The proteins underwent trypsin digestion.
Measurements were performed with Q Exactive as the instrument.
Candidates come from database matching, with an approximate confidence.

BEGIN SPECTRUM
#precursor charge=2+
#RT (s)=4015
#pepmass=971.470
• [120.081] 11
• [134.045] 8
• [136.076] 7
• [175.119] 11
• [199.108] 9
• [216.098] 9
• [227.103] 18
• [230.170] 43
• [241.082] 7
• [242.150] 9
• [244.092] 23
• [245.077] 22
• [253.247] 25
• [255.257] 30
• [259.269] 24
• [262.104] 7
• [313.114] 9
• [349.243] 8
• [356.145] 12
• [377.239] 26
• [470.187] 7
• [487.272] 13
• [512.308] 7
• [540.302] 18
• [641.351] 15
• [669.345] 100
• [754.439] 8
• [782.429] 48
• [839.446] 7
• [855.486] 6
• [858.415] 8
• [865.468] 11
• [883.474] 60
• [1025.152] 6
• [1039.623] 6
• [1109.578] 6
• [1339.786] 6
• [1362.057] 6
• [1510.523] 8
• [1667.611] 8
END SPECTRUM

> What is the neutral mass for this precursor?
The calculation (m/z − 1.00728) × 2 returns 1940.925 Da.

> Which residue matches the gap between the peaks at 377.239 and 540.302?
The distance between the peaks is 163.063, which fits the residue mass of tyrosine (Y), 163.063.

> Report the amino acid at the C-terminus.
Aspartate, D.

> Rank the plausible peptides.
(tmt)-FYEITPEENSQLQD (0.99)

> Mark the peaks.
669.35: b3+ | 883.47: b5+ | 782.43: b4+ | 230.17: cleaved tag | 377.24: b1+ | 244.09: y2-H2O+ | 245.08: y2-NH3+ | 227.10: int PE | 540.30: b2+ | 641.35: a3+ | 356.15: int PEE | 120.08: immonium F | 865.47: b5-H2O+ | 242.15: int QL | 199.11: int TP | 216.10: int SQ | 754.44: a4+ | 134.05: y1+ | 349.24: a1+ | 470.19: int PEEN | 512.31: a2+ | 136.08: immonium Y | 262.10: y2+ | 855.49: a5+ | 1109.58: b7+

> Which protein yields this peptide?
Cupin type-1 domain-containing protein (KIW84_056028, A0A9D4X1R0, Pisum sativum), residues 270 to 283.